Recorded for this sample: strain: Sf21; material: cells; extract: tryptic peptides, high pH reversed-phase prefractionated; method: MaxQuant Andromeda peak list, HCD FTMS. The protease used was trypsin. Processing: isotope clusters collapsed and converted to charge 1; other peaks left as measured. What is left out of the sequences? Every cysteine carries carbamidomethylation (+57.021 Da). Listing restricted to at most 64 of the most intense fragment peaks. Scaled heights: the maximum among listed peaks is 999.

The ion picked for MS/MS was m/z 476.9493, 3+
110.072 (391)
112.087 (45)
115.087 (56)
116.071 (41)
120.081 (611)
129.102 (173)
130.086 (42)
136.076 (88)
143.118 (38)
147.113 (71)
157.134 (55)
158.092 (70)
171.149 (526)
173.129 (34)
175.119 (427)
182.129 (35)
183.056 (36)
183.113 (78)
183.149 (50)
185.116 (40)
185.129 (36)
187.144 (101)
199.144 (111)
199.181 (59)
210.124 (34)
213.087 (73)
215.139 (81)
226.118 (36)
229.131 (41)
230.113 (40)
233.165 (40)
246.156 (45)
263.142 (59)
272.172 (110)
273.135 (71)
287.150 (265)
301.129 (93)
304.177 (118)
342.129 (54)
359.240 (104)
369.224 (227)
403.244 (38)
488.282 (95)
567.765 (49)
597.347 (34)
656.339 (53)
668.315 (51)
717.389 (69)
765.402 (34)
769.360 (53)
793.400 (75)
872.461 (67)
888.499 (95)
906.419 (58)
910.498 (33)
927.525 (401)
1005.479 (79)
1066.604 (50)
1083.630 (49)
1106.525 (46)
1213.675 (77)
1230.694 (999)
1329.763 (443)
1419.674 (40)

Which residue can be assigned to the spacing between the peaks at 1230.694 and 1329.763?
The residue mass of valine (V) is 99.068, which matches the gap of 99.069.

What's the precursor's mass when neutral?
Computed: 1427.826 Da. Method: (m/z − 1.00728) × 3.

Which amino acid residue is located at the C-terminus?
Arginine, written R.

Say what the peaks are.
175.119,y1
246.156,y2
359.240,y3
488.282,y4
717.389,y6
927.525,y8
1083.630,y9
1230.694,y10
1329.763,y11
199.144,b2
158.092,y1-NH3
229.131,y2-NH3
910.498,y8-NH3
1066.604,y9-NH3
1213.675,y10-NH3
171.149,a2
157.134,int LA-CO
185.129,int LA
187.144,int LT-CO
215.139,int LT
230.113,int TQ
304.177,int FR
403.244,int VFR
112.087,immonium R-NH3
120.081,immonium F

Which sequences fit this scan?
VVFRPLTQELAR, very high, 99%

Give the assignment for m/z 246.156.
You are looking at y2 at m/z 246.156, which corresponds to the last 2 residues (AR), charge 1+.